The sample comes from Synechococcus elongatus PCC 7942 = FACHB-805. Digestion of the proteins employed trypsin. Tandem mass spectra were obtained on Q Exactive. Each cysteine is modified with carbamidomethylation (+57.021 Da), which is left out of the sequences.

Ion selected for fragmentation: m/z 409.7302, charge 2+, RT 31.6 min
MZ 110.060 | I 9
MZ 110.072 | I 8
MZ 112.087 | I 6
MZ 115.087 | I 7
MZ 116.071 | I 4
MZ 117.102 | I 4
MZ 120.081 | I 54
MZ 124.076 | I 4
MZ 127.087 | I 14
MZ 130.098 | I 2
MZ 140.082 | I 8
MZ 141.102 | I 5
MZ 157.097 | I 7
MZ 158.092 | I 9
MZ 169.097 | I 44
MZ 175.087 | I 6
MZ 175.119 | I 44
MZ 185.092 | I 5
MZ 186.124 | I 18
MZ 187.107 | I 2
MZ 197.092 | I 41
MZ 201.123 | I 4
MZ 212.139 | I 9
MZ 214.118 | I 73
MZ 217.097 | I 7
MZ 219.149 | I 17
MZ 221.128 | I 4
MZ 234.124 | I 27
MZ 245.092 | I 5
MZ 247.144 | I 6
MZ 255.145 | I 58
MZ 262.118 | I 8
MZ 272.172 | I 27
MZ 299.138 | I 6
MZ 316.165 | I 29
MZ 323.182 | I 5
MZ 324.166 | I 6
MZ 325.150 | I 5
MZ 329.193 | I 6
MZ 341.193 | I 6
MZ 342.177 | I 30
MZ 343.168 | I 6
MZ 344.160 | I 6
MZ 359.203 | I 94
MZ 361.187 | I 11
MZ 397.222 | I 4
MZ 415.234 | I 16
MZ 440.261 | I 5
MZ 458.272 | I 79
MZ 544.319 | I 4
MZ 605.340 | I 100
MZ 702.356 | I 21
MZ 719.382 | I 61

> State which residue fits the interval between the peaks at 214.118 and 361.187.
Spacing 147.069 -> phenylalanine (F), residue mass 147.068.

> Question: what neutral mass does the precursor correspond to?
A neutral mass of 817.446 Da follows from (m/z − 1.00728) × 2.

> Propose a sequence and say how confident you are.
VNFVSPR, 0.99

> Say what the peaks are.
112.09: Imm-R-17 | 120.08: Imm-F | 157.10: int. SP-28 | 158.09: y1-17 | 169.10: int. VS-18 | 175.12: y1 | 185.09: int. SP | 186.12: a2 | 187.11: int. VS | 197.09: b2-17 | 214.12: b2 | 219.15: int. FV-28 | 221.13: y4-17^2+ | 234.12: int. NF-28 | 247.14: int. FV | 255.15: y2-17 | 262.12: int. NF | 272.17: y2 | 341.19: y3-18 | 342.18: y3-17 | 344.16: b3-17 | 359.20: y3 | 361.19: b3 | 440.26: y4-18 | 458.27: y4 | 605.34: y5 | 702.36: y6-17 | 719.38: y6

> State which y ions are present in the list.
y1, y2, y3, y4, y5 and y6.